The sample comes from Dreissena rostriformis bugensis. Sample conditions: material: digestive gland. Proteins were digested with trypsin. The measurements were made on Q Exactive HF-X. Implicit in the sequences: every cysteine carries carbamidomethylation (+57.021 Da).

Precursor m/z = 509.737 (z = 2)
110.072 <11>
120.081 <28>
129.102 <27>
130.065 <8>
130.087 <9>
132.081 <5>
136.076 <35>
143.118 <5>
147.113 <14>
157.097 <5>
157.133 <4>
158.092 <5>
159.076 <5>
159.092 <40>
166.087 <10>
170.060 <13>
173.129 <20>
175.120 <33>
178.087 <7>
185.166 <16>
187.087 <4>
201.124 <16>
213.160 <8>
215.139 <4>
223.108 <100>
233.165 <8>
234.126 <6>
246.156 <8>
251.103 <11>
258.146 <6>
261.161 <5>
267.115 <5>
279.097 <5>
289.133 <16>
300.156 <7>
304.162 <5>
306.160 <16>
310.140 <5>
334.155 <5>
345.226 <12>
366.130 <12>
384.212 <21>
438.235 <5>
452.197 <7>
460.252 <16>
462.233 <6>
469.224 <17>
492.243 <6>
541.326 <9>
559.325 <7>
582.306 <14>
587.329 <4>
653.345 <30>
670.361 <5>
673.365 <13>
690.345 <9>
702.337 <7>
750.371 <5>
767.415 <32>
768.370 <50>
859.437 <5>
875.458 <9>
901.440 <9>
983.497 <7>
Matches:
- SYDAIYMR, 99%
PTMs: none | Elemental formula: C45H67N11O14S | Monoisotopic mass: 1017.4590 Da | Share of listed intensity explained: 42% | Bond coverage: 6 of 7 | Protein match: Uncharacterized protein (DPMN_088270, A0A9D4KTT1) | Protein positions: 48-55 | Measured neutral mass: 1017.459 Da | Specificity: one end was not made by the enzyme
Peak annotations:
* 136.076 = Y immonium
* 158.092 = y1-NH3
* 175.120 = y1
* 223.108 = a2
* 251.103 = b2
* 279.097 = int YD
* 289.133 = y2-NH3
* 300.156 = int DAI
* 306.160 = y2
* 366.130 = b3
* 452.197 = y3-NH3
* 469.224 = y3
* 582.306 = y4
* 653.345 = y5
* 768.370 = y6